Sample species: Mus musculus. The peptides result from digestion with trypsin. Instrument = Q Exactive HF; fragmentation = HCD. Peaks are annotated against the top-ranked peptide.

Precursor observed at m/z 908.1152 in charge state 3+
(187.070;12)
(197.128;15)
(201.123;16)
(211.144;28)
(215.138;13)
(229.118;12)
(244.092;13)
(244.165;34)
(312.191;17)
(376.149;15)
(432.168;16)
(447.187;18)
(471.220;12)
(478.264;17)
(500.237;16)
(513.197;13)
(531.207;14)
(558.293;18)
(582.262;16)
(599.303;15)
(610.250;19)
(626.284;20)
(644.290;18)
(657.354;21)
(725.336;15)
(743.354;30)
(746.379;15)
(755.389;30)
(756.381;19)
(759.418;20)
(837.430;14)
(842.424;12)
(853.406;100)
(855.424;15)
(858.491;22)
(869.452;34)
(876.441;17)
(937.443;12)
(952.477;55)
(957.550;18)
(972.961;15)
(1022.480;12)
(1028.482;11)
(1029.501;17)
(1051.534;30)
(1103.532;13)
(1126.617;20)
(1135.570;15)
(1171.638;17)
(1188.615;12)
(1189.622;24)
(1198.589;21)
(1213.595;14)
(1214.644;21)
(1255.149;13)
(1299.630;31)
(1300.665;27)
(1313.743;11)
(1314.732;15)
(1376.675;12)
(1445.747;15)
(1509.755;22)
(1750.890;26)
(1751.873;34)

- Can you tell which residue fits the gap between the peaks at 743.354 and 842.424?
  It works out to 99.070, which fits valine (V) (residue mass 99.068).

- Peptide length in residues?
  Length: 25 residues.

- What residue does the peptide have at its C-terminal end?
  Lysine, written K.

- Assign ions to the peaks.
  [(244.17, "y2 +PK"), (478.26, "y4 +AY"), (853.41, "y7 +PYD"), (952.48, "y8 +V"), (1051.53, "y9 +V"), (1198.59, "y10 +M(+15.99)"), (1299.63, "y11 +T"), (1509.76, "y13 +PL"), (755.39, "y13 2+"), (531.21, "b5"), (644.29, "b6 +L"), (743.35, "b7 +V"), (842.42, "b8 +V"), (1028.48, "b10 +DA"), (746.38, "y13-H2O 2+"), (513.20, "b5-H2O"), (626.28, "b6-H2O"), (725.34, "b7-H2O"), (244.09, "int. DAG"), (312.19, "int. PLT"), (376.15, "int. PYD"), (447.19, "int. PYDA"), (558.29, "int. PLTM(+15.99)V"), (610.25, "int. PYDAY")]

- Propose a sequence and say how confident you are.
  TADQDLVVDAGQPLTM(+15.99)VVPYDAYPK
Match confidence: 0.99
Lower-ranked matches: -

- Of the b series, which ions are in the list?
  b5, b6, b7, b8 and b10.

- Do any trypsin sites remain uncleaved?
  No, none.

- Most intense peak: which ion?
  m/z 853.406 is assigned as y7, that is, the last 7 residues (PYDAYPK), charge 1+.